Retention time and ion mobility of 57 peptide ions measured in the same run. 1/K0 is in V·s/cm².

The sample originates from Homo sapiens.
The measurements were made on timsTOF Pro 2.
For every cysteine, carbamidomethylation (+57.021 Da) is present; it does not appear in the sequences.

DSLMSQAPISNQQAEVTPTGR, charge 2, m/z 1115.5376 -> 1/K0 1.232, RT 63.2 min
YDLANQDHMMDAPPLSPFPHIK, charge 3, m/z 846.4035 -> 1/K0 1.014, RT 77.2 min
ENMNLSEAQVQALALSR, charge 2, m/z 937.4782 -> 1/K0 1.157, RT 75.3 min
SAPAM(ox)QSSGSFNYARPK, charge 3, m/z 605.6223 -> 1/K0 0.917, RT 35.4 min
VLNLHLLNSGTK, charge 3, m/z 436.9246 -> 1/K0 0.767, RT 59.1 min
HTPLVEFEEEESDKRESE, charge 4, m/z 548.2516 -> 1/K0 0.849, RT 51.4 min
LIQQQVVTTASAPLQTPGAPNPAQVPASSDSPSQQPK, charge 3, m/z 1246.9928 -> 1/K0 1.203, RT 72.5 min
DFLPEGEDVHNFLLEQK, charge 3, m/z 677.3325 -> 1/K0 0.884, RT 83.0 min
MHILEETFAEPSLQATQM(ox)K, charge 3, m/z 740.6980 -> 1/K0 0.946, RT 70.6 min
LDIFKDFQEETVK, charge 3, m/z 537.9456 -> 1/K0 0.849, RT 76.4 min
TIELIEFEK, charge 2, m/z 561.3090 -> 1/K0 0.896, RT 71.9 min
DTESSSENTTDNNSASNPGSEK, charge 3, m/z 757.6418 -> 1/K0 0.894, RT 26.7 min
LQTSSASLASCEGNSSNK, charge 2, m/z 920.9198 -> 1/K0 1.131, RT 36.6 min
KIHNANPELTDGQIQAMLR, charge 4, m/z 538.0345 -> 1/K0 0.884, RT 60.2 min
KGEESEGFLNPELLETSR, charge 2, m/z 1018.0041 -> 1/K0 1.182, RT 72.0 min
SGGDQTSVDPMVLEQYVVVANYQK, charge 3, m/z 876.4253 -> 1/K0 1.085, RT 91.7 min
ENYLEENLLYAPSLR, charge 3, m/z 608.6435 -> 1/K0 0.909, RT 85.5 min
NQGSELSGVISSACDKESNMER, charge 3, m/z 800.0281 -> 1/K0 0.964, RT 58.9 min
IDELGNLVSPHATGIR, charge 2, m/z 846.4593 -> 1/K0 1.146, RT 64.7 min
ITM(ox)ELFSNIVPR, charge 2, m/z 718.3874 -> 1/K0 1.041, RT 76.9 min
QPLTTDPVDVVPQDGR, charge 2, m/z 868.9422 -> 1/K0 1.102, RT 63.6 min
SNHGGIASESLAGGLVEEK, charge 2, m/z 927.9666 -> 1/K0 1.166, RT 56.3 min
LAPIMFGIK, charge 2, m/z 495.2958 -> 1/K0 0.850, RT 75.8 min
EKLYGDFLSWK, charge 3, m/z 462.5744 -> 1/K0 0.784, RT 72.6 min
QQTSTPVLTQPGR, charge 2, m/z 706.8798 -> 1/K0 1.010, RT 41.8 min
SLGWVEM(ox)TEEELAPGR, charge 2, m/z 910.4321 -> 1/K0 1.126, RT 80.0 min
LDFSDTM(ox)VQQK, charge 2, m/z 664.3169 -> 1/K0 0.995, RT 50.3 min
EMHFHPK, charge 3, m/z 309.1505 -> 1/K0 0.681, RT 24.1 min
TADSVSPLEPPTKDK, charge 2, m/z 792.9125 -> 1/K0 1.070, RT 42.5 min
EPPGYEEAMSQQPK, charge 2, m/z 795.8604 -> 1/K0 1.079, RT 46.8 min
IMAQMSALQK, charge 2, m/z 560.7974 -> 1/K0 0.898, RT 50.7 min
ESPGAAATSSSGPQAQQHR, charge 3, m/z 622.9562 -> 1/K0 0.889, RT 27.1 min
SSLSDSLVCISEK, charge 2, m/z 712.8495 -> 1/K0 1.016, RT 65.1 min
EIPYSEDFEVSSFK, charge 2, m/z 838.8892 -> 1/K0 1.089, RT 77.0 min
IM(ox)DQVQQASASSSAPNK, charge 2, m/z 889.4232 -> 1/K0 1.075, RT 32.8 min
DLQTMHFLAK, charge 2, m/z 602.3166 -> 1/K0 0.977, RT 59.9 min
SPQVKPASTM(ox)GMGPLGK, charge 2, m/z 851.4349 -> 1/K0 1.118, RT 43.8 min
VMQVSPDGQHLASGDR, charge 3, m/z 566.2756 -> 1/K0 0.871, RT 41.6 min
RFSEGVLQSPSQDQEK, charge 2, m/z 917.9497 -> 1/K0 1.121, RT 42.7 min
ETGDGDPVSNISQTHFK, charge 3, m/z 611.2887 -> 1/K0 0.895, RT 53.1 min
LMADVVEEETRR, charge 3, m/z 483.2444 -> 1/K0 0.822, RT 51.7 min
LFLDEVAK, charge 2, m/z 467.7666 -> 1/K0 0.855, RT 63.4 min
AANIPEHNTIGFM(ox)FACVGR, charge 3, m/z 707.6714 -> 1/K0 1.005, RT 68.3 min
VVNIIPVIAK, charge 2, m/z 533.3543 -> 1/K0 0.890, RT 73.9 min
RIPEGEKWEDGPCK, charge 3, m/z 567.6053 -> 1/K0 0.876, RT 36.5 min
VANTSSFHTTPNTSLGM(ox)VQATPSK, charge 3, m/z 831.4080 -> 1/K0 0.984, RT 52.1 min
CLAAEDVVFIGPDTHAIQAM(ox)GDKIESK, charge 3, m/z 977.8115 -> 1/K0 1.199, RT 73.1 min
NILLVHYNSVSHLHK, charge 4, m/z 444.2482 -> 1/K0 0.731, RT 48.9 min
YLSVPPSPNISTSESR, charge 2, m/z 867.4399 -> 1/K0 1.106, RT 60.7 min
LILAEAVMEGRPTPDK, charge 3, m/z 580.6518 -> 1/K0 0.912, RT 66.2 min
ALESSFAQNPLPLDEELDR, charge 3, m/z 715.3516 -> 1/K0 0.905, RT 83.2 min
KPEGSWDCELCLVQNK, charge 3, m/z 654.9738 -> 1/K0 0.926, RT 61.7 min
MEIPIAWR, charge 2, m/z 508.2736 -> 1/K0 0.863, RT 75.4 min
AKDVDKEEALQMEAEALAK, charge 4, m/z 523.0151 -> 1/K0 0.845, RT 60.6 min
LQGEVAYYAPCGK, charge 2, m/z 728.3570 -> 1/K0 1.035, RT 51.9 min
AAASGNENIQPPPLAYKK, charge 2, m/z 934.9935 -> 1/K0 1.172, RT 49.9 min
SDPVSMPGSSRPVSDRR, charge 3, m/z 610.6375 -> 1/K0 0.903, RT 34.7 min